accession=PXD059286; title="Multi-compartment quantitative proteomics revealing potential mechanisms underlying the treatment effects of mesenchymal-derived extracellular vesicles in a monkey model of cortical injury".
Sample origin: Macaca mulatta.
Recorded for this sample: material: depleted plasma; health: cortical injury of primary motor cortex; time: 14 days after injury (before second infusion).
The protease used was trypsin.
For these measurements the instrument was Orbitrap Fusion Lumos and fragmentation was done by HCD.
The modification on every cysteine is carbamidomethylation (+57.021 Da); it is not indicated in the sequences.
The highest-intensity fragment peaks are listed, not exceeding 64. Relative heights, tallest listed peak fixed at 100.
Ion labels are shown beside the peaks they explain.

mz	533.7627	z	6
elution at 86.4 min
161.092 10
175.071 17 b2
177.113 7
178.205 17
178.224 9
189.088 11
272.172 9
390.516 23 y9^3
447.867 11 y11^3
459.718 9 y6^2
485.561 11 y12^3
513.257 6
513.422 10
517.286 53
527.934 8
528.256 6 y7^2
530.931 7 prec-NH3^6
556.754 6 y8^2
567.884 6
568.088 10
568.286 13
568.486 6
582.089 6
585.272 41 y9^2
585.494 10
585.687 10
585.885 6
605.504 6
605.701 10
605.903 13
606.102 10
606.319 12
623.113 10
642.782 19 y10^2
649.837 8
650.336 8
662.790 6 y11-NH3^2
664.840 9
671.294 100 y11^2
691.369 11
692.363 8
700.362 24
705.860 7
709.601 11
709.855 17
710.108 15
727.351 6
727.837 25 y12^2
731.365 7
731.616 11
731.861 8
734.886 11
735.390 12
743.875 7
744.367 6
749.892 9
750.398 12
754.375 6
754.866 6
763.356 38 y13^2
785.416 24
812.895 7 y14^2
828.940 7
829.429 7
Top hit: SSTSPDRIFFHLNAVALGDGGHYTCRYR (90%)
Mods: only the fixed ones
Formula: C140H209N43O42S
Explained intensity: 39%
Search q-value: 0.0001
Observed mass: 3196.533 Da
Order not shown by the fragments: T3-A14, Y23-R28